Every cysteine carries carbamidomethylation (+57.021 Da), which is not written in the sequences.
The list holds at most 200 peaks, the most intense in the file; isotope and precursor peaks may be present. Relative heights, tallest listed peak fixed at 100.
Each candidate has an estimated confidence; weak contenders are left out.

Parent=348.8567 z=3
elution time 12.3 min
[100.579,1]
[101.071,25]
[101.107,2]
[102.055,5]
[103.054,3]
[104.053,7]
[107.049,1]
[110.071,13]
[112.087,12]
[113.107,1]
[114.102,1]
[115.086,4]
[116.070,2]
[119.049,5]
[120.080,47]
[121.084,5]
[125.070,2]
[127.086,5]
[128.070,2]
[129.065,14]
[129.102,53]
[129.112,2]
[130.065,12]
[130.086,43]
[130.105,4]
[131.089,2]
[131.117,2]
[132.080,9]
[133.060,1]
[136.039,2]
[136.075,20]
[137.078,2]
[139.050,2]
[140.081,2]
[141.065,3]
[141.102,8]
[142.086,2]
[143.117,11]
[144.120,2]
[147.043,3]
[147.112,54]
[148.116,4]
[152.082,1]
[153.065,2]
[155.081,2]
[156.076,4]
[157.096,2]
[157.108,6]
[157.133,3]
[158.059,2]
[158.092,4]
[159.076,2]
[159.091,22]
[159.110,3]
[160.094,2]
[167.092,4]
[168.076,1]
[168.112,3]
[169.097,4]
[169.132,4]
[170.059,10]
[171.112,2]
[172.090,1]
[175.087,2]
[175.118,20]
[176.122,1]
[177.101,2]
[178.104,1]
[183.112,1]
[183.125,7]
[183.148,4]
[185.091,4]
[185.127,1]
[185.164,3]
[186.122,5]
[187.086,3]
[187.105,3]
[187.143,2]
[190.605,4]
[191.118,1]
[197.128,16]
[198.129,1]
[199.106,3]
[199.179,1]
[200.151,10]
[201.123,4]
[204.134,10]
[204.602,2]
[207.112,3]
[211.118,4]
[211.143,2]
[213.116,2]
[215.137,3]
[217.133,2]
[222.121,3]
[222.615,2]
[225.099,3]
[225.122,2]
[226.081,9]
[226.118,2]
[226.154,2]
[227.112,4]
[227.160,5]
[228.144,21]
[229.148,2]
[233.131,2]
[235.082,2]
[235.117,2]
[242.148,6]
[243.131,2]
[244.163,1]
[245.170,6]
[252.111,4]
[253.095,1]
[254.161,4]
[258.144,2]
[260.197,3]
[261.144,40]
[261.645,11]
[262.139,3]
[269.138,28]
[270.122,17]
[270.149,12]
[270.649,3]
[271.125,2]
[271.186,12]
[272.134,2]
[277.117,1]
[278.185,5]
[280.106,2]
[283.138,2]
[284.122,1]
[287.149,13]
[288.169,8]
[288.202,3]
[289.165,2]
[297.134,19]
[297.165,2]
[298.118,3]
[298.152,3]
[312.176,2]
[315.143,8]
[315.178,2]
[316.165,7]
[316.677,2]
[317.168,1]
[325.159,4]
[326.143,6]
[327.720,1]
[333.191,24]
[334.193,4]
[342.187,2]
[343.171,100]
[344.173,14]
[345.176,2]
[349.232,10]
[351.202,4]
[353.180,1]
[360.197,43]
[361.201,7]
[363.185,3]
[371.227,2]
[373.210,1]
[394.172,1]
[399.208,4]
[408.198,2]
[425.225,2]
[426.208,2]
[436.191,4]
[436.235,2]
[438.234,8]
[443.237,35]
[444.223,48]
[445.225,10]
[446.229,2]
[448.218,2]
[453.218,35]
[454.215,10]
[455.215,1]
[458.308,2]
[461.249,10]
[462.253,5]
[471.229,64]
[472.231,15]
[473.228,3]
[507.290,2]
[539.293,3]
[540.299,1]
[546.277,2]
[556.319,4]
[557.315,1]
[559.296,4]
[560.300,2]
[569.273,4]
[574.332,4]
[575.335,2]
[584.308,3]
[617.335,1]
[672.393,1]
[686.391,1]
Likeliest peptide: RADQIQWK
How sure: near certain, 99%
Modifications: none | Theoretical neutral mass: 1043.5512 Da | Matched intensity: 46% | Bonds covered: 6 of 7 | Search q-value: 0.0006 | Measured neutral mass: 1043.548 Da
Annotation:
* 147.11 = y1
* 333.19 = y2
* 461.25 = y3
* 574.33 = y4
* 228.14 = b2
* 343.17 = b3
* 172.09 = b3^2
* 471.23 = b4
* 584.31 = b5
* 129.10 = y1-H2O
* 130.09 = y1-NH3
* 316.17 = y2-NH3
* 443.24 = y3-H2O
* 444.22 = y3-NH3
* 222.62 = y3-NH3^2
* 556.32 = y4-H2O
* 211.12 = b2-NH3
* 325.16 = b3-H2O
* 326.14 = b3-NH3
* 453.22 = b4-H2O
* 227.11 = b4-H2O^2
* 129.11 = a1
* 200.15 = a2
* 315.18 = a3
* 101.07 = immonium Q
* 101.11 = immonium K
* 112.09 = immonium R-NH3
* 159.09 = immonium W
* 131.09 = y1-NH3 13C
* 148.12 = y1 13C
* 160.09 = immonium W 13C
* 229.15 = b2 13C
* 317.17 = y2-NH3 13C
* 334.19 = y2 13C
* 344.17 = b3 13C
* 345.18 = b3 13C2
* 445.23 = y3-NH3 13C
* 446.23 = y3-NH3 13C2
* 462.25 = y3 13C
* 472.23 = b4 13C
* 575.34 = y4 13C

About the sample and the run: The proteins had been digested by trypsin. Mass spectrometer Q Exactive HF, fragmentation HCD.